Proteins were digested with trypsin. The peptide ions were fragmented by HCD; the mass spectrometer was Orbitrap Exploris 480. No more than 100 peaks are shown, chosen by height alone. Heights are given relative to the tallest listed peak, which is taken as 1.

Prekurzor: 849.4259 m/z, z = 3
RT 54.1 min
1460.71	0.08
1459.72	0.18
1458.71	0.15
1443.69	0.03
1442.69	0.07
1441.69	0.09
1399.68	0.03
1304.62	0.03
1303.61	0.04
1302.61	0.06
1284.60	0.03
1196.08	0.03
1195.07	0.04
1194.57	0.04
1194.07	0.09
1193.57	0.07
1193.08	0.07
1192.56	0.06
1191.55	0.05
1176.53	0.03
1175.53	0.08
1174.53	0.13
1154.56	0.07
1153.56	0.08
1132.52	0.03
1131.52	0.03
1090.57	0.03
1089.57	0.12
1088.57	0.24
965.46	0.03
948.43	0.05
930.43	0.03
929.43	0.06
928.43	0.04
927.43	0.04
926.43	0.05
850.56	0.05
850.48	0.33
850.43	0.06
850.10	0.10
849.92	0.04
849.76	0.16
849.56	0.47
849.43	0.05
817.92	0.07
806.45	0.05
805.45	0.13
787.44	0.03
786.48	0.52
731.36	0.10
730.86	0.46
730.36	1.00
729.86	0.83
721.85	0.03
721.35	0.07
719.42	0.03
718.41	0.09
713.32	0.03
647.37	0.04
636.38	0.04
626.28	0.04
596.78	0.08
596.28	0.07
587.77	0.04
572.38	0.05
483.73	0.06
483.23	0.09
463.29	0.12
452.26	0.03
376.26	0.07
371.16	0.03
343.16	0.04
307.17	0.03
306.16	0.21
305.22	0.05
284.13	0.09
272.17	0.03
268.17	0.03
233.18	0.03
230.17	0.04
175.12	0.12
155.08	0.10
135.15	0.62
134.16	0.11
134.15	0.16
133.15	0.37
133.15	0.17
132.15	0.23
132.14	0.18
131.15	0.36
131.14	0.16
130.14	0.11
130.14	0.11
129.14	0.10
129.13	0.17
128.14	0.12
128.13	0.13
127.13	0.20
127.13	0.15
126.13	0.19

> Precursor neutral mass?
It is 2545.256 Da, since (m/z − 1.00728) × 3 gives that value.

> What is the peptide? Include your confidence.
[TMTpro]-ASPSASPADPGLPEGSERTEMR (confidence 0.99)

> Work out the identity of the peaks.
reporter	126.13
reporter	127.13
reporter	127.13
reporter	128.13
reporter	128.14
reporter	129.13
reporter	129.14
reporter	130.14
reporter	130.14
reporter	131.14
reporter	131.15
reporter	132.14
reporter	132.15
reporter	133.15
reporter	133.15
reporter	134.15
reporter	134.16
reporter	135.15
internal PG	155.08
y1	175.12
internal PGL	268.17
internal PAD	284.13
tag ion	305.22
y2	306.16
y2 isotope	307.17
internal SPSA	343.16
internal SPAD	371.16
b1	376.26
b2	463.29
y8^2+	483.23
y8^2+ isotope	483.73
y10-NH3^2+	587.77
y10^2+	596.28
y10^2+ isotope	596.78
b4	647.37
b5	718.41
b5 isotope	719.42
y13-NH3^2+	721.35
y13-NH3^2+ isotope	721.85
y13^2+	729.86
y13^2+ isotope	730.36
y13^2+ 2nd isotope	730.86
y13^2+ 3rd isotope	731.36
b6-H2O	787.44
b6	805.45
b6 isotope	806.45
precursor^3+	849.43
precursor^3+ isotope	849.76
precursor^3+ 2nd isotope	850.10
precursor^3+ 3rd isotope	850.43
y8-NH3	948.43
y8	965.46
b9	1088.57
b9 isotope	1089.57
b9 2nd isotope	1090.57
y10-NH3	1174.53
y10-NH3 isotope	1175.53
y10-NH3 2nd isotope	1176.53
y10	1191.55
y10 isotope	1192.56
y10 2nd isotope	1193.57
y10 3rd isotope	1194.57
y13-NH3	1441.69
y13-NH3 isotope	1442.69
y13-NH3 2nd isotope	1443.69
y13	1458.71
y13 isotope	1459.72
y13 2nd isotope	1460.71

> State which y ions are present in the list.
y1, y2, y8, y10 and y13.

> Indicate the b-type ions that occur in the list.
b1, b2, b4, b5, b6 and b9.

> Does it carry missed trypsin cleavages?
1, C-terminal to R18.